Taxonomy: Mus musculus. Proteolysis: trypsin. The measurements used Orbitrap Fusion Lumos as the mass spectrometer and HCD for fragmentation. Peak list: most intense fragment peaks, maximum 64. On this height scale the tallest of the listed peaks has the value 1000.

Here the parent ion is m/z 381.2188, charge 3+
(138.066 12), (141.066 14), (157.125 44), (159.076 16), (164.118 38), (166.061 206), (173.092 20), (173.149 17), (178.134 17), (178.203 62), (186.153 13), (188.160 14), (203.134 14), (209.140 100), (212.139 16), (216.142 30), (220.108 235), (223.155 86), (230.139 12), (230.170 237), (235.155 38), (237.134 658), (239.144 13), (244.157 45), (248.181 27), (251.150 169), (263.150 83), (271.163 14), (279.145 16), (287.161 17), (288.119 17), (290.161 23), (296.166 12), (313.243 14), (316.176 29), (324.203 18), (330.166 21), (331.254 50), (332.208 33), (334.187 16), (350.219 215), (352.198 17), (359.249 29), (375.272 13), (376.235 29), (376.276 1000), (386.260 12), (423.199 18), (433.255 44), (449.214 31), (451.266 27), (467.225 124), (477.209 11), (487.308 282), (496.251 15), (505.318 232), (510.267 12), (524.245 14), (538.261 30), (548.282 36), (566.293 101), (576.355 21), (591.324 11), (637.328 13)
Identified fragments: 209.14: a2, 223.16: internal HL-CO, 230.17: intact tag, 237.13: b2, 244.16: y2-H2O++, 251.15: internal HL, 288.12: internal TDA, 330.17: internal LTD, 332.21: b3-H2O, 334.19: internal HLT-H2O, 350.22: b3, 352.20: internal HLT, 359.25: y1-NH3, 376.28: y1, 433.26: b4-H2O, 451.27: b4, 467.23: internal HLTD, 487.31: y2-H2O, 505.32: y2, 548.28: b5-H2O, 566.29: b5, 576.36: y3, 637.33: b6
Interpretation: VHLTDAEK[TMT6plex], probability 99%
Modifications: a TMT 6/10/11-plex tag on K8 | Matched intensity: 73% | Cleavages seen: 6 of 7 | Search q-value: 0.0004